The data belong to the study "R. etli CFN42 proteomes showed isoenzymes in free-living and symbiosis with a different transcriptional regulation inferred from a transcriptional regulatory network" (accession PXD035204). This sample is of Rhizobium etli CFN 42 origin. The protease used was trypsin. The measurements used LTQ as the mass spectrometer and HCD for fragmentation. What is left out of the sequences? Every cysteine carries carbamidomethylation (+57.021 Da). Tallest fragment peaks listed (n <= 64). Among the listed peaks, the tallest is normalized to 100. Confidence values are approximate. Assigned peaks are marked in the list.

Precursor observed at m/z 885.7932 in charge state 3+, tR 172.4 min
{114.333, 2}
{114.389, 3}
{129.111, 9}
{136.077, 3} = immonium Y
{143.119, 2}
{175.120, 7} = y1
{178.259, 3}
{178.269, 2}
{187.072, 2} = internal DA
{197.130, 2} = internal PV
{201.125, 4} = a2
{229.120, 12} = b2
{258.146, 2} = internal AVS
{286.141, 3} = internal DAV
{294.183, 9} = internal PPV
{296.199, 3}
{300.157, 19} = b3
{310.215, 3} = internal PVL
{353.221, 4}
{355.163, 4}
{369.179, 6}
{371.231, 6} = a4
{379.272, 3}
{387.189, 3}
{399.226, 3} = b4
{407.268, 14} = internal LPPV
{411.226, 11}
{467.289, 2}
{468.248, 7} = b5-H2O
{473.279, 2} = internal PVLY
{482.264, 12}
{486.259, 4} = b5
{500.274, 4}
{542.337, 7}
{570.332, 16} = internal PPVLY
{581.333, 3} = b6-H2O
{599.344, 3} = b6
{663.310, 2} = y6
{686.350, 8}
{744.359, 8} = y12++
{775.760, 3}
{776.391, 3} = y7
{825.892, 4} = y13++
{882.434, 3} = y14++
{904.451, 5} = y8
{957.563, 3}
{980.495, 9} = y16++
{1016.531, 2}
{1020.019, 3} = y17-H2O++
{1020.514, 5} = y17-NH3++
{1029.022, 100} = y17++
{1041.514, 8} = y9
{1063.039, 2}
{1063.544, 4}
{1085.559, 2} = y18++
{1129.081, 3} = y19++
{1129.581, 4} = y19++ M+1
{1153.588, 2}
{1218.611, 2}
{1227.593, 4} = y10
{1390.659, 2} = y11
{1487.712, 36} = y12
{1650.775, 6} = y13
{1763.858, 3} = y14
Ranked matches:
* LDAVSLPPVLYPYWHQLNTASDR, 50%
* LDAVSLPPVIYPYWHQLNTASDR, 50%
I/L variants: identical fragment masses.
Neutral mass: 2654.358 Da